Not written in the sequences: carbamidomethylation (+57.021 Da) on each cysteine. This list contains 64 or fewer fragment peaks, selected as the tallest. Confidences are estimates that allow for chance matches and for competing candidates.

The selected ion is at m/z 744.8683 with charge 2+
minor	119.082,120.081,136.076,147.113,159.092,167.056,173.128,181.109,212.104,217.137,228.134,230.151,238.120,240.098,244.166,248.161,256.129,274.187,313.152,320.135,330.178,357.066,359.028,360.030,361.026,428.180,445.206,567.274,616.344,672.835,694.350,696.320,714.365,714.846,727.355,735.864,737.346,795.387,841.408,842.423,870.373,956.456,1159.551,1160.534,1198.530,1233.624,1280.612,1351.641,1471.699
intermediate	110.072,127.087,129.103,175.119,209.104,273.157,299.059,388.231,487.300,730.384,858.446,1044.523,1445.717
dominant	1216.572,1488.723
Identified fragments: {"147.113": "y1 +K", "248.161": "y2 +T", "567.274": "y5 +FGD", "696.320": "y6 +E", "795.387": "y7 +V", "1280.612": "y12", "209.104": "b2 +HA", "694.350": "b7", "129.103": "y1-H2O", "230.151": "y2-H2O", "320.135": "b3-H2O", "181.109": "a2", "735.864": "precursor-H2O(2+)", "1488.723": "precursor", "110.072": "H immonium", "120.081": "F immonium"}
Candidate peptides:
1. HAEGSVLVEFGDTK | 90%
Mods: none; Chemical formula: C65H101N17O23; Monoisotopic mass: 1487.7256 Da; Precursor error: -2.4 ppm; Cleavages seen: 6 of 13; Residues the ladder does not order: H1-A2, E3-L7, F10-D12

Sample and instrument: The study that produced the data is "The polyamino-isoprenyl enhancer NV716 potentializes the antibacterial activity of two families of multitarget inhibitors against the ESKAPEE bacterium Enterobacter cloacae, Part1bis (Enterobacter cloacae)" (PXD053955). Sample source (organism): Enterobacter cloacae. Sample conditions: strain: ATCC 23355; material: cell lysate; extract: streptavidin enrichment of click-labelled proteins. The proteins underwent trypsin digestion. Instrument = Q Exactive Plus. Peaks come from MaxQuant's processed lists, in which most multiply charged fragments are given as 1+.